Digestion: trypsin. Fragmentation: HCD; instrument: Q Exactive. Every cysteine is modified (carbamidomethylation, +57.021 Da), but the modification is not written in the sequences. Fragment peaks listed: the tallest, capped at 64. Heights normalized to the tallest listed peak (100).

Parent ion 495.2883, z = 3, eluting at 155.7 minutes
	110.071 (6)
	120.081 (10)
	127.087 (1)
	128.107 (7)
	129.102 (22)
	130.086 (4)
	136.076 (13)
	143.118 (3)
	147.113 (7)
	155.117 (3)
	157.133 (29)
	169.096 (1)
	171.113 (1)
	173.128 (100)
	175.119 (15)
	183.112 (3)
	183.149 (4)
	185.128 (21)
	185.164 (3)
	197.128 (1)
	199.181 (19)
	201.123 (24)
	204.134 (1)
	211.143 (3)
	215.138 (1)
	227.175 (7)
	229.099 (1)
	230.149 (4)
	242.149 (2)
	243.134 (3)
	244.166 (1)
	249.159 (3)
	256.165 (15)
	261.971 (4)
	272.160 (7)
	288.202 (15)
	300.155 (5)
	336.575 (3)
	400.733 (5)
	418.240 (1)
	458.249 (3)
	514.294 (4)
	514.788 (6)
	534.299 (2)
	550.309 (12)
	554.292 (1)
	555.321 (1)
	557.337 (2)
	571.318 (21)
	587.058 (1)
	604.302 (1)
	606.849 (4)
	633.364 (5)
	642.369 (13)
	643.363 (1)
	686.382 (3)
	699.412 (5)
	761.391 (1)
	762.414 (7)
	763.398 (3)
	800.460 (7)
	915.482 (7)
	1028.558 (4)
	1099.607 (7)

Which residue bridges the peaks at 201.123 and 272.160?
The gap is 71.037, which matches alanine (A), residue mass 71.037.

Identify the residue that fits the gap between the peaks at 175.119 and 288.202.
A gap of 113.083 fits leucine or isoleucine (L/I), residue mass 113.084.

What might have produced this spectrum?
1. TVAIALDTKGPEIR - near certain

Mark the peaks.
143.118 [internal-VA-CO], 157.133 [internal-AI-CO], 171.113 [internal-VA], 173.128 [a2], 175.119 [y1], 183.112 [b2-H2O], 185.128 [internal-AI], 201.123 [b2], 215.138 [internal-EI-CO], 230.149 [internal-TK], 243.134 [internal-EI], 244.166 [a3], 256.165 [internal-AIA], 272.160 [b3], 288.202 [y2], 300.155 [internal-ALD], 400.733 [y7^2+], 458.249 [y8^2+], 514.294 [y4], 514.788 [y9^2+], 550.309 [y10^2+], 554.292 [y5-NH3], 571.318 [y5], 606.849 [y11^2+], 633.364 [y12-H2O^2+], 642.369 [y12^2+], 699.412 [y6], 800.460 [y7], 915.482 [y8], 1099.607 [y10]